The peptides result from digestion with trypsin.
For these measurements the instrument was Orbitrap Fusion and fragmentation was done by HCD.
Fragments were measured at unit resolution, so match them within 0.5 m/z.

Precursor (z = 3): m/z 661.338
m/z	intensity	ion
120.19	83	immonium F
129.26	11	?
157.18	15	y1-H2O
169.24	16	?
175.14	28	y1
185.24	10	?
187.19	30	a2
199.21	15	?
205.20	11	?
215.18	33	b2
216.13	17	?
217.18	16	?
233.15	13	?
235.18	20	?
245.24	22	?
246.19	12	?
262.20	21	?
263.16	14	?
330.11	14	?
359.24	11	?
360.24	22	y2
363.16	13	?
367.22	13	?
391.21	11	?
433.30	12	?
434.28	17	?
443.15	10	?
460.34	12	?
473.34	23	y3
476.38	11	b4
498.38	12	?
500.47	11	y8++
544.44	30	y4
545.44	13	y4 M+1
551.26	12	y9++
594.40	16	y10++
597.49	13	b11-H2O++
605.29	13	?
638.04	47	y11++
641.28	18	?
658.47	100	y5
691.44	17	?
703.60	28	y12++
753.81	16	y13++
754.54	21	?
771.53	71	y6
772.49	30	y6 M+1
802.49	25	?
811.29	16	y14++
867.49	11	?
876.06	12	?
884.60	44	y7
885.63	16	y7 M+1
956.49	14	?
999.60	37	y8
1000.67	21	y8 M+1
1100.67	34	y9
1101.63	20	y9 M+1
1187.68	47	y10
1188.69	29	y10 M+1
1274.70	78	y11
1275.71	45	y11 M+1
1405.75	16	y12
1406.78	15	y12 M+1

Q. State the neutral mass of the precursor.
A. 1980.992 Da. Working: subtract the proton mass 1.00728 from the m/z, then multiply by 3.

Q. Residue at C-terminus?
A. The residue is arginine (R).

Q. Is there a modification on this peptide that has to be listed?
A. Yes. What should be reported: carbamidomethylation on K16.

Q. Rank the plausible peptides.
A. VDFNTMSSTDLLNALK(cam)R
P(correct): 90%

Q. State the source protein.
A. UDP-glucuronosyltransferase 2B7 (UGT2B7, P16662), residues 415 to 431.

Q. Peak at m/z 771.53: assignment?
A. What appears at m/z 771.53 is y6, namely the last 6 residues (LNALKR), charge 1+.

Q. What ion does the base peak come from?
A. At m/z 658.47 the ion is y5, which denotes the last 5 residues (NALKR), charge 1+.